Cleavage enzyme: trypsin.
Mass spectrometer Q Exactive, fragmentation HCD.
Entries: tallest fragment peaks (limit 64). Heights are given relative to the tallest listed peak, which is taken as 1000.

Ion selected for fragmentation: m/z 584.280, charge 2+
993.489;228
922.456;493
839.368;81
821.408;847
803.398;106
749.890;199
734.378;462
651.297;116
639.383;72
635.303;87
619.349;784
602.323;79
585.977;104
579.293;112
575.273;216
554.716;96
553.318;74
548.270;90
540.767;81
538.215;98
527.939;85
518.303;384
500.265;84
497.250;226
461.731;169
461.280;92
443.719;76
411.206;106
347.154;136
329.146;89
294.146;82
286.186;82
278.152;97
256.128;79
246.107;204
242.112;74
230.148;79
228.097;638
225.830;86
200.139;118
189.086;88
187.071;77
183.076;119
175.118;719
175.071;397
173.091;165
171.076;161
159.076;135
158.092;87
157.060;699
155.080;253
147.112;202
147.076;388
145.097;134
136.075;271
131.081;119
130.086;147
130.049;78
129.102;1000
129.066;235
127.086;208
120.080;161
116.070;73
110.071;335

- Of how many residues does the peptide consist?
  12 residues in total.

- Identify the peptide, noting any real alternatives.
  SSATSDTGSAKR (confidence 0.99)

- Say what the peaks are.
  131.081 internal SA-CO, 145.097 internal AT-CO, 147.076 a2, 155.080 internal AT-H2O, 157.060 b2-H2O, 158.092 y1-NH3, 159.076 internal SA, 171.076 internal TS-H2O, 173.091 internal AT, 175.071 b2, 175.118 y1, 189.086 internal TS, 200.139 internal AK, 228.097 b3-H2O, 246.107 b3, 286.186 y2-NH3, 329.146 b4-H2O, 347.154 b4, 411.206 y8^2, 461.280 y4, 461.731 y9^2, 497.250 y10^2, 518.303 y5, 540.767 y11^2, 575.273 p-H2O^2, 602.323 y6-NH3, 619.349 y6, 734.378 y7, 803.398 y8-H2O, 821.408 y8, 922.456 y9, 993.489 y10